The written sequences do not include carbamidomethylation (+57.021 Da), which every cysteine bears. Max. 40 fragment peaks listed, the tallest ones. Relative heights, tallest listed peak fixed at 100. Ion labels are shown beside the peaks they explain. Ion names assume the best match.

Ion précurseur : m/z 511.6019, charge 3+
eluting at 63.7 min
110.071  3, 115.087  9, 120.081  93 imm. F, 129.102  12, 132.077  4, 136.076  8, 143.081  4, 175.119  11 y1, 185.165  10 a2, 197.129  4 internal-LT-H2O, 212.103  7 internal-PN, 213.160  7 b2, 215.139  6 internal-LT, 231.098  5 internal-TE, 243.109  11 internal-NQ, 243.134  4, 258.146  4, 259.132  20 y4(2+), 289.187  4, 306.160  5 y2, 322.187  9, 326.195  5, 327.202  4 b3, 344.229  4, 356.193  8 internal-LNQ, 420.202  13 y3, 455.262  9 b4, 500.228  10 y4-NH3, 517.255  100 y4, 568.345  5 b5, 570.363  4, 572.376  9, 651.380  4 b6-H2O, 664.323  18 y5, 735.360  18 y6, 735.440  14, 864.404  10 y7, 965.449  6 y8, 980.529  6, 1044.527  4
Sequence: VLNQLTEAFPNMR
Estimated probability: 0.99
PTMs: none
Chemical formula: C67H109N19O20S
Error: +1.4 ppm
Share of listed intensity explained: 78%
Bond coverage: 11 of 12
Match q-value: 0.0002
Order not fixed by the main ion series: V1-L2

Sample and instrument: The sample was digested using trypsin. Instrument: Orbitrap Exploris 480 (fragmentation by HCD).